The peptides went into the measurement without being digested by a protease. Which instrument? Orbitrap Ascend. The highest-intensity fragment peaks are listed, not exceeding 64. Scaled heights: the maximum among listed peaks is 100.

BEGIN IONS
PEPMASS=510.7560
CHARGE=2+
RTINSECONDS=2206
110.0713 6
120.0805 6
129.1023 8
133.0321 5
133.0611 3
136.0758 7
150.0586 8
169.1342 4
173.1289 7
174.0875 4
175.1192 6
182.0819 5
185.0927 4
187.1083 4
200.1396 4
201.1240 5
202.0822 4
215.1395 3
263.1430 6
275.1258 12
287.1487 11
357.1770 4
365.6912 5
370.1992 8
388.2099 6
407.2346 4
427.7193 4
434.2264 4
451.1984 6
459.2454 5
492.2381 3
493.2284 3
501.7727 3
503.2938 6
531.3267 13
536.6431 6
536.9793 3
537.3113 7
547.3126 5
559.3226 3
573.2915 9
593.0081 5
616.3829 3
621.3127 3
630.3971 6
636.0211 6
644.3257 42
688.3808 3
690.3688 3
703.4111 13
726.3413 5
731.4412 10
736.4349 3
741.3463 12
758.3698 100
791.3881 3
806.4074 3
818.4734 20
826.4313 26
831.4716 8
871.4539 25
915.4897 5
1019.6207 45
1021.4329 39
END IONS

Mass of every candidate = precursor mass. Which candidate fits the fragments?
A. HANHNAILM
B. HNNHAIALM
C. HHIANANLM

Chosen: C (HHIANANLM). b and y ions matched to peaks: 4 for A, 4 for B and 10 for C.

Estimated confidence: 0.99
Marked peaks: 150.0586 = y1 | 263.1430 = y2 | 275.1258 = b2 | 388.2099 = b3 | 459.2454 = b4 | 573.2915 = b5 | 287.1487 = b5²⁺ | 644.3257 = b6 | 758.3698 = b7 | 871.4539 = b8 | 370.1992 = b3-H2O | 741.3463 = b7-NH3 | 427.7193 = b8-NH3²⁺ | 110.0713 = imm(H)